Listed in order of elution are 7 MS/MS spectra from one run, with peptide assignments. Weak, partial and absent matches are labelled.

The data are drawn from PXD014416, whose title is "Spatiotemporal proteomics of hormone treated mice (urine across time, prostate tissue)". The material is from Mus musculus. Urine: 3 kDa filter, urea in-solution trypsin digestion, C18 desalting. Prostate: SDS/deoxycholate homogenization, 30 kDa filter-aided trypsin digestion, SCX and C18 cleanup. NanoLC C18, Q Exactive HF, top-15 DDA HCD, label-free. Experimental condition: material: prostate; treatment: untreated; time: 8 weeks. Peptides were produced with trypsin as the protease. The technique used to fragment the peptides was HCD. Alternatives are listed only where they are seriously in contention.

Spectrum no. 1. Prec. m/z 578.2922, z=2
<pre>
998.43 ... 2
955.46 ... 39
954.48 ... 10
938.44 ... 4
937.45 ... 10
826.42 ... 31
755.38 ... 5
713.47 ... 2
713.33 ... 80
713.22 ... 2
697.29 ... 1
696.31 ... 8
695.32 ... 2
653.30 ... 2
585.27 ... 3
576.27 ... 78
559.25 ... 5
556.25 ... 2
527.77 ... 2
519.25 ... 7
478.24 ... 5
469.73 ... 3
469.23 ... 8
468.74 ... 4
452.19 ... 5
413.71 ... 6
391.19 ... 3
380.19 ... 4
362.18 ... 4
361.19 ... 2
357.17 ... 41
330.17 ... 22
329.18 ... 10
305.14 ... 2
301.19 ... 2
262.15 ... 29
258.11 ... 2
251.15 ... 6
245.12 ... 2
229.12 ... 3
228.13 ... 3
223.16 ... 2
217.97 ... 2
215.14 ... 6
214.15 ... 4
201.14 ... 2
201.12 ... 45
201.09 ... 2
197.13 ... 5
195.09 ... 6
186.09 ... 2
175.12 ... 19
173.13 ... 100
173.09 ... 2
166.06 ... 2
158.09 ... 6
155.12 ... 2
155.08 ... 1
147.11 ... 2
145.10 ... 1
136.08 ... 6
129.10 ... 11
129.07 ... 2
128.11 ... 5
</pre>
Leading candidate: TVQ[+0.9840]IHGQESR
Match probability: 99%
Could also be: nothing close
PTMs: deamidation on Q3; Order taken from the database: none
Peak assignments:
<pre>
998.43 ... 2 (none)
955.46 ... 39 (y8)
954.48 ... 10 (none)
938.44 ... 4 (y8-NH3)
937.45 ... 10 (y8-H2O)
826.42 ... 31 (y7)
755.38 ... 5 (none)
713.47 ... 2 (none)
713.33 ... 80 (y6)
713.22 ... 2 (none)
697.29 ... 1 (none)
696.31 ... 8 (y6-NH3)
695.32 ... 2 (y6-H2O)
653.30 ... 2 (none)
585.27 ... 3 (none)
576.27 ... 78 (y5)
559.25 ... 5 (y5-NH3)
556.25 ... 2 (none)
527.77 ... 2 (y9 2+)
519.25 ... 7 (y4)
478.24 ... 5 (y8 2+)
469.73 ... 3 (none)
469.23 ... 8 (y8-H2O 2+)
468.74 ... 4 (none)
452.19 ... 5 (internal HGQE)
413.71 ... 6 (y7 2+)
391.19 ... 3 (y3)
380.19 ... 4 (internal Q[+0.9840]IH)
362.18 ... 4 (none)
361.19 ... 2 (none)
357.17 ... 41 (y6 2+)
330.17 ... 22 (b3)
329.18 ... 10 (none)
305.14 ... 2 (none)
301.19 ... 2 (none)
262.15 ... 29 (y2)
258.11 ... 2 (internal QE)
251.15 ... 6 (internal IH)
245.12 ... 2 (y2-NH3)
229.12 ... 3 (internal VQ[+0.9840])
228.13 ... 3 (none)
223.16 ... 2 (internal IH-CO)
217.97 ... 2 (none)
215.14 ... 6 (none)
214.15 ... 4 (none)
201.14 ... 2 (none)
201.12 ... 45 (b2)
201.09 ... 2 (none)
197.13 ... 5 (none)
195.09 ... 6 (internal HG)
186.09 ... 2 (internal GQ)
175.12 ... 19 (y1)
173.13 ... 100 (a2)
173.09 ... 2 (none)
166.06 ... 2 (none)
158.09 ... 6 (y1-NH3)
155.12 ... 2 (none)
155.08 ... 1 (none)
147.11 ... 2 (none)
145.10 ... 1 (none)
136.08 ... 6 (none)
129.10 ... 11 (none)
129.07 ... 2 (none)
128.11 ... 5 (none)
</pre>

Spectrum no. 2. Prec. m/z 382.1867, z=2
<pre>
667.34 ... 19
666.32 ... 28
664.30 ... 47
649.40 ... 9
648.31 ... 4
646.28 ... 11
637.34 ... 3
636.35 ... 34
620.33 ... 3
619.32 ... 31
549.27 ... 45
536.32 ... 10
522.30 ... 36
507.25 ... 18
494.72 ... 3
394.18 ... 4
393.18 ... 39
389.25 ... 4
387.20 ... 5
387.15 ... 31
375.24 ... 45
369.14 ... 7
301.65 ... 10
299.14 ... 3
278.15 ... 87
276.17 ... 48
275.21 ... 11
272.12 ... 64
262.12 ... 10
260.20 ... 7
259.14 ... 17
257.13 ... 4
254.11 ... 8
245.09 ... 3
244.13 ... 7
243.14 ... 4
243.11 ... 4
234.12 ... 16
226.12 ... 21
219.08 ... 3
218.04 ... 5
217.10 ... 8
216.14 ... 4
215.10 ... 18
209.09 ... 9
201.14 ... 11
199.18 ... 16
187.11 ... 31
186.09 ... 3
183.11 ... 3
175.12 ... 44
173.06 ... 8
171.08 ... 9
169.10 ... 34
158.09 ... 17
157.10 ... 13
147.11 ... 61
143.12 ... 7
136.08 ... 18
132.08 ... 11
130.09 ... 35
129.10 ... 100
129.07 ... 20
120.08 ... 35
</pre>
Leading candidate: VN[+0.9840]GVDMK
Match probability: 99%
Could also be: nothing close
PTMs: deamidation on N2; Order taken from the database: none
Peak assignments:
<pre>
667.34 ... 19 (none)
666.32 ... 28 (none)
664.30 ... 47 (y6)
649.40 ... 9 (none)
648.31 ... 4 (none)
646.28 ... 11 (y6-H2O)
637.34 ... 3 (none)
636.35 ... 34 (none)
620.33 ... 3 (none)
619.32 ... 31 (none)
549.27 ... 45 (y5)
536.32 ... 10 (none)
522.30 ... 36 (none)
507.25 ... 18 (none)
494.72 ... 3 (none)
394.18 ... 4 (none)
393.18 ... 39 (y3)
389.25 ... 4 (none)
387.20 ... 5 (none)
387.15 ... 31 (internal N[+0.9840]GVD)
375.24 ... 45 (none)
369.14 ... 7 (none)
301.65 ... 10 (none)
299.14 ... 3 (none)
278.15 ... 87 (y2)
276.17 ... 48 (none)
275.21 ... 11 (none)
272.12 ... 64 (b3)
262.12 ... 10 (none)
260.20 ... 7 (none)
259.14 ... 17 (none)
257.13 ... 4 (none)
254.11 ... 8 (b3-H2O)
245.09 ... 3 (none)
244.13 ... 7 (a3)
243.14 ... 4 (none)
243.11 ... 4 (none)
234.12 ... 16 (none)
226.12 ... 21 (none)
219.08 ... 3 (none)
218.04 ... 5 (none)
217.10 ... 8 (none)
216.14 ... 4 (none)
215.10 ... 18 (b2)
209.09 ... 9 (none)
201.14 ... 11 (none)
199.18 ... 16 (none)
187.11 ... 31 (a2)
186.09 ... 3 (none)
183.11 ... 3 (none)
175.12 ... 44 (none)
173.06 ... 8 (none)
171.08 ... 9 (none)
169.10 ... 34 (none)
158.09 ... 17 (none)
157.10 ... 13 (none)
147.11 ... 61 (y1)
143.12 ... 7 (none)
136.08 ... 18 (none)
132.08 ... 11 (none)
130.09 ... 35 (y1-NH3)
129.10 ... 100 (y1-H2O)
129.07 ... 20 (none)
120.08 ... 35 (none)
</pre>

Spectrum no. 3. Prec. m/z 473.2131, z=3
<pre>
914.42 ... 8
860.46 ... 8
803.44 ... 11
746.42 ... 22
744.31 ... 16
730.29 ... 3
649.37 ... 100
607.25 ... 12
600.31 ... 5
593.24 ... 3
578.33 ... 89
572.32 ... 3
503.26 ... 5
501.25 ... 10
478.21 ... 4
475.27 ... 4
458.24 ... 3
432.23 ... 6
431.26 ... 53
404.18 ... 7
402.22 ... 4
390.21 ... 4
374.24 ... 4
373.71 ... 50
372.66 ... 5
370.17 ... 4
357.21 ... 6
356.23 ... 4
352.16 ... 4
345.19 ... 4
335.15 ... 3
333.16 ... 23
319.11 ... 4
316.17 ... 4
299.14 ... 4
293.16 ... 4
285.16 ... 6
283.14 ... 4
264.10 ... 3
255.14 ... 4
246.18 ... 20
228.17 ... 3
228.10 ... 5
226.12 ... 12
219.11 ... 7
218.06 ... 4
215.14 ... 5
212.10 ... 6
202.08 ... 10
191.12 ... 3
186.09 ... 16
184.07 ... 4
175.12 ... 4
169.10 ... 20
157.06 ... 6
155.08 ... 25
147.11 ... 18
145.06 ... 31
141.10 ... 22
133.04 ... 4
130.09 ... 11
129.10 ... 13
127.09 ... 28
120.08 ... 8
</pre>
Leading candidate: IETC[+57.0215]GIHEE[+14.0157]C[+57.0215]R
Match probability: 40%
Could also be: nothing close
Peak assignments:
<pre>
914.42 ... 8 (y7)
860.46 ... 8 (none)
803.44 ... 11 (none)
746.42 ... 22 (none)
744.31 ... 16 (y5)
730.29 ... 3 (none)
649.37 ... 100 (none)
607.25 ... 12 (y4)
600.31 ... 5 (none)
593.24 ... 3 (none)
578.33 ... 89 (none)
572.32 ... 3 (none)
503.26 ... 5 (none)
501.25 ... 10 (none)
478.21 ... 4 (y3)
475.27 ... 4 (none)
458.24 ... 3 (none)
432.23 ... 6 (none)
431.26 ... 53 (none)
404.18 ... 7 (none)
402.22 ... 4 (none)
390.21 ... 4 (none)
374.24 ... 4 (none)
373.71 ... 50 (none)
372.66 ... 5 (y5 2+)
370.17 ... 4 (none)
357.21 ... 6 (none)
356.23 ... 4 (none)
352.16 ... 4 (none)
345.19 ... 4 (none)
335.15 ... 3 (y2)
333.16 ... 23 (none)
319.11 ... 4 (none)
316.17 ... 4 (none)
299.14 ... 4 (none)
293.16 ... 4 (none)
285.16 ... 6 (none)
283.14 ... 4 (none)
264.10 ... 3 (none)
255.14 ... 4 (none)
246.18 ... 20 (none)
228.17 ... 3 (none)
228.10 ... 5 (none)
226.12 ... 12 (none)
219.11 ... 7 (none)
218.06 ... 4 (none)
215.14 ... 5 (a2)
212.10 ... 6 (none)
202.08 ... 10 (none)
191.12 ... 3 (none)
186.09 ... 16 (none)
184.07 ... 4 (none)
175.12 ... 4 (y1)
169.10 ... 20 (none)
157.06 ... 6 (none)
155.08 ... 25 (none)
147.11 ... 18 (none)
145.06 ... 31 (none)
141.10 ... 22 (none)
133.04 ... 4 (imm C(cam))
130.09 ... 11 (none)
129.10 ... 13 (none)
127.09 ... 28 (none)
120.08 ... 8 (none)
</pre>

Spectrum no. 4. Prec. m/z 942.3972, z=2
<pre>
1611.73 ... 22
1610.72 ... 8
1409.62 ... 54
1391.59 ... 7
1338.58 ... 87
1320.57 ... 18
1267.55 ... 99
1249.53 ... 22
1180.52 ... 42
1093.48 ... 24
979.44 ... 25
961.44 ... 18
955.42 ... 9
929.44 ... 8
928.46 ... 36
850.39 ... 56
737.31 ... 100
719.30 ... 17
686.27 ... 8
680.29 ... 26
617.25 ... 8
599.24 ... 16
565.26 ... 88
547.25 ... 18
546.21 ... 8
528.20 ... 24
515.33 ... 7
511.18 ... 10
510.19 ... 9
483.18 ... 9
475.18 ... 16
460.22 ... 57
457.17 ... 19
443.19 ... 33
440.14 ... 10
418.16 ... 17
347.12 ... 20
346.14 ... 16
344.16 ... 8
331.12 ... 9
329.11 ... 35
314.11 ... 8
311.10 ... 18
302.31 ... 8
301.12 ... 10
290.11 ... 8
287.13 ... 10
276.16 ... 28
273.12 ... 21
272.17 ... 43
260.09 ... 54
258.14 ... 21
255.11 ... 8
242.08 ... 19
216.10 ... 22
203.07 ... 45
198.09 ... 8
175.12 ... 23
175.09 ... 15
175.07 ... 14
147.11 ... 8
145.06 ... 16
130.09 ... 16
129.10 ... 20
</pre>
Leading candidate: SDGSQAASSNELGDSW[+15.9949]EK
Match probability: 75%
Could also be: nothing close
Peak assignments:
<pre>
1611.73 ... 22 (none)
1610.72 ... 8 (none)
1409.62 ... 54 (y13)
1391.59 ... 7 (y13-H2O)
1338.58 ... 87 (y12)
1320.57 ... 18 (y12-H2O)
1267.55 ... 99 (y11)
1249.53 ... 22 (y11-H2O)
1180.52 ... 42 (y10)
1093.48 ... 24 (y9)
979.44 ... 25 (y8)
961.44 ... 18 (y8-H2O)
955.42 ... 9 (none)
929.44 ... 8 (none)
928.46 ... 36 (none)
850.39 ... 56 (y7)
737.31 ... 100 (y6)
719.30 ... 17 (y6-H2O)
686.27 ... 8 (b8-H2O)
680.29 ... 26 (y5)
617.25 ... 8 (b7)
599.24 ... 16 (b7-H2O)
565.26 ... 88 (y4)
547.25 ... 18 (y9 2+)
546.21 ... 8 (b6)
528.20 ... 24 (b6-H2O)
515.33 ... 7 (none)
511.18 ... 10 (none)
510.19 ... 9 (none)
483.18 ... 9 (none)
475.18 ... 16 (b5)
460.22 ... 57 (y3-H2O)
457.17 ... 19 (b5-H2O)
443.19 ... 33 (none)
440.14 ... 10 (none)
418.16 ... 17 (internal SSNE)
347.12 ... 20 (b4)
346.14 ... 16 (none)
344.16 ... 8 (internal GSQA)
331.12 ... 9 (internal SNE)
329.11 ... 35 (b4-H2O)
314.11 ... 8 (none)
311.10 ... 18 (none)
302.31 ... 8 (none)
301.12 ... 10 (none)
290.11 ... 8 (internal SW[+15.9949])
287.13 ... 10 (internal SQA)
276.16 ... 28 (y2)
273.12 ... 21 (internal GSQ)
272.17 ... 43 (none)
260.09 ... 54 (b3)
258.14 ... 21 (y2-H2O)
255.11 ... 8 (internal GSQ-H2O)
242.08 ... 19 (b3-H2O)
216.10 ... 22 (internal SQ)
203.07 ... 45 (b2)
198.09 ... 8 (internal SQ-H2O)
175.12 ... 23 (none)
175.09 ... 15 (none)
175.07 ... 14 (a2)
147.11 ... 8 (y1)
145.06 ... 16 (internal GS)
130.09 ... 16 (y1-NH3)
129.10 ... 20 (y1-H2O)
</pre>

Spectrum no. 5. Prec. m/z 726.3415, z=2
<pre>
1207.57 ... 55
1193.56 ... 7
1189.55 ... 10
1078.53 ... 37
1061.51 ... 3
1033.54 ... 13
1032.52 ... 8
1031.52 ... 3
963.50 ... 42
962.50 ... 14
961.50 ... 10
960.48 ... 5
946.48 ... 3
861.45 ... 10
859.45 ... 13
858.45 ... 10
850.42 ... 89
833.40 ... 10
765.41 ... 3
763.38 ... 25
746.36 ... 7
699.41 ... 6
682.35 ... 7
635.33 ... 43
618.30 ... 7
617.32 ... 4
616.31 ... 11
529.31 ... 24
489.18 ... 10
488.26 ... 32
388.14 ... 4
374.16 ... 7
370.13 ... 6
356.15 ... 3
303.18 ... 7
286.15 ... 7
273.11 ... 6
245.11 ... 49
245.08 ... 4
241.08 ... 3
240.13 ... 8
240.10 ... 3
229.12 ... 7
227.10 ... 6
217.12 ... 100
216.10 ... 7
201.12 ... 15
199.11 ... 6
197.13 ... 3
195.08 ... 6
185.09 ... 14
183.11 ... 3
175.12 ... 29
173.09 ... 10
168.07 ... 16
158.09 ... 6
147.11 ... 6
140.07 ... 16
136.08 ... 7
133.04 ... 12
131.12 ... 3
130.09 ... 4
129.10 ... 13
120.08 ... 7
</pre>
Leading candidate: TE[+14.0157]EDLSQFGQQR
Match probability: 90%
Could also be: nothing close
PTMs: methylation on E2; Order taken from the database: T1-E2, G9-Q10
Peak assignments:
<pre>
1207.57 ... 55 (y10)
1193.56 ... 7 (none)
1189.55 ... 10 (y10-H2O)
1078.53 ... 37 (y9)
1061.51 ... 3 (none)
1033.54 ... 13 (none)
1032.52 ... 8 (none)
1031.52 ... 3 (none)
963.50 ... 42 (y8)
962.50 ... 14 (none)
961.50 ... 10 (none)
960.48 ... 5 (none)
946.48 ... 3 (y8-NH3)
861.45 ... 10 (none)
859.45 ... 13 (none)
858.45 ... 10 (none)
850.42 ... 89 (y7)
833.40 ... 10 (y7-NH3)
765.41 ... 3 (none)
763.38 ... 25 (y6)
746.36 ... 7 (y6-NH3)
699.41 ... 6 (none)
682.35 ... 7 (none)
635.33 ... 43 (y5)
618.30 ... 7 (y5-NH3)
617.32 ... 4 (none)
616.31 ... 11 (none)
529.31 ... 24 (none)
489.18 ... 10 (b4)
488.26 ... 32 (y4)
388.14 ... 4 (internal E[+14.0157]ED)
374.16 ... 7 (b3)
370.13 ... 6 (internal E[+14.0157]ED-H2O)
356.15 ... 3 (b3-H2O)
303.18 ... 7 (y2)
286.15 ... 7 (y2-NH3)
273.11 ... 6 (internal E[+14.0157]E)
245.11 ... 49 (b2)
245.08 ... 4 (none)
241.08 ... 3 (none)
240.13 ... 8 (none)
240.10 ... 3 (none)
229.12 ... 7 (internal DL)
227.10 ... 6 (b2-H2O)
217.12 ... 100 (a2)
216.10 ... 7 (internal SQ)
201.12 ... 15 (internal LS)
199.11 ... 6 (none)
197.13 ... 3 (none)
195.08 ... 6 (none)
185.09 ... 14 (none)
183.11 ... 3 (internal LS-H2O)
175.12 ... 29 (y1)
173.09 ... 10 (none)
168.07 ... 16 (none)
158.09 ... 6 (y1-NH3)
147.11 ... 6 (none)
140.07 ... 16 (none)
136.08 ... 7 (none)
133.04 ... 12 (none)
131.12 ... 3 (none)
130.09 ... 4 (none)
129.10 ... 13 (none)
120.08 ... 7 (imm F)
</pre>

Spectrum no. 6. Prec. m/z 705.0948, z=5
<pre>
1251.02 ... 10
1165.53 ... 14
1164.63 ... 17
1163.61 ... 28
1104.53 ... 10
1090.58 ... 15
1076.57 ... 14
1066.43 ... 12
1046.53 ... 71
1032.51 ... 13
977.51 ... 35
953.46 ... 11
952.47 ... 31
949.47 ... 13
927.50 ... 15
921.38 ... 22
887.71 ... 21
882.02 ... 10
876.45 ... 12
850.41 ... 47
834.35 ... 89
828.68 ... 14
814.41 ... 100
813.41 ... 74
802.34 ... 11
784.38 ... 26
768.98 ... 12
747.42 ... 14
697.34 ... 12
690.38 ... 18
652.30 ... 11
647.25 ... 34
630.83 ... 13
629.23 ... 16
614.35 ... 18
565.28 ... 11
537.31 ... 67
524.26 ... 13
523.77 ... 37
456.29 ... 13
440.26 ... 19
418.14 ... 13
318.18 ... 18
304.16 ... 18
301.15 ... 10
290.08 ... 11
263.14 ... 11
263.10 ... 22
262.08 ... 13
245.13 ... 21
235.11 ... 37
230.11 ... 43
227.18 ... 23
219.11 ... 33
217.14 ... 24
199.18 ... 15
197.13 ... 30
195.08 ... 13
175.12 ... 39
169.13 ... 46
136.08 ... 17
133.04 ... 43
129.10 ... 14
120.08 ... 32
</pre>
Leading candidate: TQAGC[+57.0215]EITC[+57.0215]PVNSHYELC[+57.0215]GPPC[+57.0215]PASC[+57.0215]PPPAR and a calcium ion in place of two protons (+37.947 Da), position not fixed by the fragments
Match probability: 40%
Could also be: nothing close
Peak assignments:
<pre>
1251.02 ... 10 (y22 2+)
1165.53 ... 14 (none)
1164.63 ... 17 (none)
1163.61 ... 28 (none)
1104.53 ... 10 (none)
1090.58 ... 15 (none)
1076.57 ... 14 (none)
1066.43 ... 12 (none)
1046.53 ... 71 (none)
1032.51 ... 13 (none)
977.51 ... 35 (none)
953.46 ... 11 (none)
952.47 ... 31 (y9)
949.47 ... 13 (none)
927.50 ... 15 (none)
921.38 ... 22 (y24 3+)
887.71 ... 21 (none)
882.02 ... 10 (none)
876.45 ... 12 (none)
850.41 ... 47 (none)
834.35 ... 89 (y22 3+)
828.68 ... 14 (none)
814.41 ... 100 (none)
813.41 ... 74 (none)
802.34 ... 11 (none)
784.38 ... 26 (y7)
768.98 ... 12 (y20 3+)
747.42 ... 14 (none)
697.34 ... 12 (y6)
690.38 ... 18 (none)
652.30 ... 11 (none)
647.25 ... 34 (b6)
630.83 ... 13 (none)
629.23 ... 16 (b6-H2O)
614.35 ... 18 (none)
565.28 ... 11 (none)
537.31 ... 67 (y5)
524.26 ... 13 (none)
523.77 ... 37 (none)
456.29 ... 13 (none)
440.26 ... 19 (y4)
418.14 ... 13 (internal AGC[+57.0215]E)
318.18 ... 18 (none)
304.16 ... 18 (none)
301.15 ... 10 (b3)
290.08 ... 11 (none)
263.14 ... 11 (none)
263.10 ... 22 (none)
262.08 ... 13 (none)
245.13 ... 21 (none)
235.11 ... 37 (none)
230.11 ... 43 (b2)
227.18 ... 23 (none)
219.11 ... 33 (none)
217.14 ... 24 (none)
199.18 ... 15 (none)
197.13 ... 30 (none)
195.08 ... 13 (none)
175.12 ... 39 (y1)
169.13 ... 46 (none)
136.08 ... 17 (imm Y)
133.04 ... 43 (imm C(cam))
129.10 ... 14 (none)
120.08 ... 32 (none)
</pre>

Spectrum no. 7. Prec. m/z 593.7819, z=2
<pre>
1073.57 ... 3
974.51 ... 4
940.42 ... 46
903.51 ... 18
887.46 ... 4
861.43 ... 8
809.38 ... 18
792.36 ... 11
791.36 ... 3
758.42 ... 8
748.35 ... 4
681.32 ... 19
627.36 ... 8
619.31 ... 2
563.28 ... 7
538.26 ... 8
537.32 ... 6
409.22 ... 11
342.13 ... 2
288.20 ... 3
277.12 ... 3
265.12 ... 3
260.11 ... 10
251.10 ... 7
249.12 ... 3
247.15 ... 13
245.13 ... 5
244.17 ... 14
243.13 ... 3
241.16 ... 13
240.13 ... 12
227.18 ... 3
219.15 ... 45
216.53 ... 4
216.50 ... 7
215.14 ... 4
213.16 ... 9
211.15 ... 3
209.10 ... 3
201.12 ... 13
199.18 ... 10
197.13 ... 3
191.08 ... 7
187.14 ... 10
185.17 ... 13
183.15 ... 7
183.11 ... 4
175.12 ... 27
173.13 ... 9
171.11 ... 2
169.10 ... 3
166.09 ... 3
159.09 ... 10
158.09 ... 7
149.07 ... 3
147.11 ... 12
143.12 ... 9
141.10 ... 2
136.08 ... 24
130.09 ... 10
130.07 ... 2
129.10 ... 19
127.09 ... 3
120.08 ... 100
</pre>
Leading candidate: FVMQE[+14.0157]EFSR
Match probability: 85%
Could also be: nothing close
PTMs: methylation on E5; Order taken from the database: F1-V2, F7-S8
Peak assignments:
<pre>
1073.57 ... 3 (none)
974.51 ... 4 (none)
940.42 ... 46 (y7)
903.51 ... 18 (none)
887.46 ... 4 (none)
861.43 ... 8 (none)
809.38 ... 18 (y6)
792.36 ... 11 (y6-NH3)
791.36 ... 3 (y6-H2O)
758.42 ... 8 (none)
748.35 ... 4 (none)
681.32 ... 19 (y5)
627.36 ... 8 (none)
619.31 ... 2 (none)
563.28 ... 7 (none)
538.26 ... 8 (y4)
537.32 ... 6 (none)
409.22 ... 11 (y3)
342.13 ... 2 (none)
288.20 ... 3 (none)
277.12 ... 3 (internal EF)
265.12 ... 3 (none)
260.11 ... 10 (internal MQ)
251.10 ... 7 (none)
249.12 ... 3 (internal EF-CO)
247.15 ... 13 (b2)
245.13 ... 5 (y2-NH3)
244.17 ... 14 (none)
243.13 ... 3 (none)
241.16 ... 13 (none)
240.13 ... 12 (none)
227.18 ... 3 (none)
219.15 ... 45 (a2)
216.53 ... 4 (none)
216.50 ... 7 (none)
215.14 ... 4 (none)
213.16 ... 9 (none)
211.15 ... 3 (none)
209.10 ... 3 (none)
201.12 ... 13 (none)
199.18 ... 10 (none)
197.13 ... 3 (none)
191.08 ... 7 (none)
187.14 ... 10 (none)
185.17 ... 13 (none)
183.15 ... 7 (none)
183.11 ... 4 (none)
175.12 ... 27 (y1)
173.13 ... 9 (none)
171.11 ... 2 (none)
169.10 ... 3 (none)
166.09 ... 3 (none)
159.09 ... 10 (none)
158.09 ... 7 (y1-NH3)
149.07 ... 3 (none)
147.11 ... 12 (none)
143.12 ... 9 (none)
141.10 ... 2 (none)
136.08 ... 24 (none)
130.09 ... 10 (none)
130.07 ... 2 (none)
129.10 ... 19 (none)
127.09 ... 3 (none)
120.08 ... 100 (imm F)
</pre>